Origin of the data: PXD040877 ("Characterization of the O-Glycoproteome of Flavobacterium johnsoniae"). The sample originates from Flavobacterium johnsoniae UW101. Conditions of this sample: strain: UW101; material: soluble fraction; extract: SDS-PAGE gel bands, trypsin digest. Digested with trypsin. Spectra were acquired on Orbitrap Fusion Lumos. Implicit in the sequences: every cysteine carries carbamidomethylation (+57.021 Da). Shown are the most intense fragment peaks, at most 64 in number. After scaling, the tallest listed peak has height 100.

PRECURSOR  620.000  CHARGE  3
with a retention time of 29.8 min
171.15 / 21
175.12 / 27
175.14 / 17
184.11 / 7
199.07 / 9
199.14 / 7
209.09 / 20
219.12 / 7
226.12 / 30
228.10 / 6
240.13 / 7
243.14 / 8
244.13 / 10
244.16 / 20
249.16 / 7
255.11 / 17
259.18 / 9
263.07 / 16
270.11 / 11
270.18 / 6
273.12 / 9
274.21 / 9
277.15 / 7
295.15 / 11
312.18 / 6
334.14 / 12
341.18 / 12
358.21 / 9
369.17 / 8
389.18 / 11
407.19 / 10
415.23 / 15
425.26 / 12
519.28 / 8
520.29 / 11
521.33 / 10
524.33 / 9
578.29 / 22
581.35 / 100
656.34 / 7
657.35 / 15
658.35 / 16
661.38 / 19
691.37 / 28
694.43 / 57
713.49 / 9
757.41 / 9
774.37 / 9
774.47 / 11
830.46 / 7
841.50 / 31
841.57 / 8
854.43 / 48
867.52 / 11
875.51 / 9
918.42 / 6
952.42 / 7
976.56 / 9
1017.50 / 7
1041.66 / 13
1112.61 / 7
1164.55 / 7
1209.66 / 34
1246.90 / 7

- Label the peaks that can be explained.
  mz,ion
175.12,y1 +R
312.18,y2 +H
425.26,y3 +I
524.33,y4 +V
581.35,y5 +G
694.43,y6 +L
841.50,y7 +F
1112.61,y10 +GDV
1209.66,y11 +P
244.13,b2 +DK
407.19,b3 +Y
918.42,b8
1017.50,b9 +V
1164.55,b10 +F
295.15,y2-NH3
226.12,b2-H2O
389.18,b3-H2O
270.11,int(PGD)
270.18,int(LGV)
369.17,int(PGDV)

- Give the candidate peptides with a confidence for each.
  DKYNKPGDVFLGVIHR
Match probability: 99%
Probably mixed in: M[+15.9949]DTTISNSILK (2+, m/z 619.81): b2 263.07, y6 661.38, y7 774.47, y8 875.51, y9 976.56